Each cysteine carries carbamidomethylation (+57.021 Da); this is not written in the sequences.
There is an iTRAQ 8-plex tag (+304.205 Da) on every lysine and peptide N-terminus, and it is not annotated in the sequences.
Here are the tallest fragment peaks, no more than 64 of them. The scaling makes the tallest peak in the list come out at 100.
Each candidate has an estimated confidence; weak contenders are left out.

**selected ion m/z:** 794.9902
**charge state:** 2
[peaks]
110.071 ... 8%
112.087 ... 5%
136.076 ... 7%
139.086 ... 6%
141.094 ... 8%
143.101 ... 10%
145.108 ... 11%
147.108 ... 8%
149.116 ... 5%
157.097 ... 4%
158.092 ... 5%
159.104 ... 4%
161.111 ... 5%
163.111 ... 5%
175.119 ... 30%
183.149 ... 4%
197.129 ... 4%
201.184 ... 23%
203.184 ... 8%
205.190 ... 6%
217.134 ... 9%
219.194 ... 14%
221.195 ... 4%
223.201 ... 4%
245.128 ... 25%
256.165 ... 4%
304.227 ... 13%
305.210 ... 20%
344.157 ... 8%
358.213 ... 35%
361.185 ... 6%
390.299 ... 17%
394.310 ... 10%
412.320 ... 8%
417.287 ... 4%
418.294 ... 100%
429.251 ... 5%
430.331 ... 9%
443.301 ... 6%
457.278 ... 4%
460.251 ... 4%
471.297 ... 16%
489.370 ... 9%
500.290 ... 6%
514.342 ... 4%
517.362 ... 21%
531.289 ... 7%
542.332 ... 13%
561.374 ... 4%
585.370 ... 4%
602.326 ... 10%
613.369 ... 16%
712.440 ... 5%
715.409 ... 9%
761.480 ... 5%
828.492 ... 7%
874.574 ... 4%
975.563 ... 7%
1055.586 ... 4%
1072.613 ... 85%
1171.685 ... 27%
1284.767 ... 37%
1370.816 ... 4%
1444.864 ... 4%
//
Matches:
1. LVPFLLAAVGER (prob. 0.99)
PTMs: only the fixed ones; Monoisotopic mass: 1587.9655 Da; Explained intensity: 66%; Backbone bonds with an ion: 10 of 11; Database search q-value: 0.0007; Source protein: Ankyrin repeat protein (PTTT1_LOCUS44242, A0A8J9TDB3); Location: 398-409; Order taken from the database: G10-E11
Fragment matches: y1 175.119 | y3 361.185 | y4 460.251 | y5 531.289 | y6 602.326 | y7 715.409 | y7(2+) 358.213 | y8 828.492 | y9 975.563 | y10 1072.613 | y11 1171.685 | b1 418.294 | b2 517.362 | b4 761.480 | b5 874.574 | y1-NH3 158.092 | y3-NH3 344.157 | y10-NH3 1055.586 | a1 390.299 | a2 489.370 | VG internal 157.097 | VP internal 197.129 | PF-CO internal 217.134 | PF internal 245.128 | LAA internal 256.165 | VPFL internal 457.278 | PFLL internal 471.297 | PFLLA internal 542.332 | PFLLAA internal 613.369 | imm(R-NH3) 112.087 | cleaved tag 305.210

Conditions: The sample under study is from Phaeodactylum tricornutum. The sample: material: cells. Peptides were produced with trypsin as the protease. Acquisition was done on LTQ Orbitrap Velos.